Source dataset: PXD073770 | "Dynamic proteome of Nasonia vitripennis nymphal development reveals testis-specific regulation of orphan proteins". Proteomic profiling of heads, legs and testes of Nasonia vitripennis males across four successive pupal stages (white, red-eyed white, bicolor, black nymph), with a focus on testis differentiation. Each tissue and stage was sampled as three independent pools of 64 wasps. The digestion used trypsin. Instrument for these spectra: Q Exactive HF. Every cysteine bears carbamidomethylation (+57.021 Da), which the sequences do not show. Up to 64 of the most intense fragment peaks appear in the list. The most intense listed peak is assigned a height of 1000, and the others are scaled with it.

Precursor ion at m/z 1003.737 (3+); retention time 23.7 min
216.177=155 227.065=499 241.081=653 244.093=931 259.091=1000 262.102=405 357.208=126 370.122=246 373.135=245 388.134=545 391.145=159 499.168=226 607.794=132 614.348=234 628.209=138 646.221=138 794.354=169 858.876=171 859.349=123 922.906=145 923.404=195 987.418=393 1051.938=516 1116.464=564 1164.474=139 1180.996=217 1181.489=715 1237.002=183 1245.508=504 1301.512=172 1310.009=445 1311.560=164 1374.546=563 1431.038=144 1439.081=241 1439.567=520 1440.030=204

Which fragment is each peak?
262.102 y2
391.145 y3
357.208 b3
614.348 b5
607.794 b11(2+)
794.354 b14(2+)
858.876 b15(2+)
922.906 b16(2+)
987.418 b17(2+)
1051.938 b18(2+)
1116.464 b19(2+)
1180.996 b20(2+)
1245.508 b21(2+)
1310.009 b22(2+)
1374.546 b23(2+)
1439.081 b24(2+)
244.093 y2-H2O
373.135 y3-H2O
1237.002 b21-NH3(2+)
1301.512 b22-NH3(2+)
241.081 internal-EE-H2O
259.091 internal-EE
370.122 internal-EEE-H2O
388.134 internal-EEE
923.404 b16(2+) 13C

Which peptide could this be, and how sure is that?
KVEEKPESTGEEEDEQEEEEEEEEN
ID confidence: very strong, 99%

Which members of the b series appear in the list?
b3, b5, b11, b14, b15, b16, b17, b18, b19, b20, b21, b22, b23 and b24.